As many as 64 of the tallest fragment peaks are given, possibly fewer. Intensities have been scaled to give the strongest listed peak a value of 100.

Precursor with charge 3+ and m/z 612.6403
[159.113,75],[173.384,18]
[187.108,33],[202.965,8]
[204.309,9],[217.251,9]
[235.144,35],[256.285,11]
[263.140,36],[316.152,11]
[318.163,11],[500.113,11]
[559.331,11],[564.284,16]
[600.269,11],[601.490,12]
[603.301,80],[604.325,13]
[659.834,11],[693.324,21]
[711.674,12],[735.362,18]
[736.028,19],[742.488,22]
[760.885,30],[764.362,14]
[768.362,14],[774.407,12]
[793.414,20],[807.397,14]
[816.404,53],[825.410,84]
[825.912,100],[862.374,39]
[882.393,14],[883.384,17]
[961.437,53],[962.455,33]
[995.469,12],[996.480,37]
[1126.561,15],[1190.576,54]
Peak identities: 564.284: y4; 693.324: y5 +E; 764.362: y6 +A; 1190.576: y10; 659.834: y11++ +K; 760.885: y13++ +TT; 825.410: y14++ +E; 187.108: b2 +SV; 316.152: b3 +E; 793.414: y14-CH4SO++; 816.404: y14-H2O++; 1126.561: b11-NH3; 159.113: a2; 825.912: y14++ 13C
First choice: SVETTKPLSEAEEM(ox)IR
Certainty: 0.90
Modifications: oxidation on M14; Calculated mass: 1834.8982 Da; Bond coverage: 7 of 15; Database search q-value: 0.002; Protein's organism: Ferrimicrobium acidiphilum; Precursor neutral mass: 1834.899 Da; Specificity: one end was not made by the enzyme

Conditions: Sampled organism(s): Ferrimicrobium acidiphilum DSM 19497. Recorded for this sample: strain: DSM 19497; material: cells. Proteins were digested with trypsin. Acquired on Orbitrap Fusion with HCD.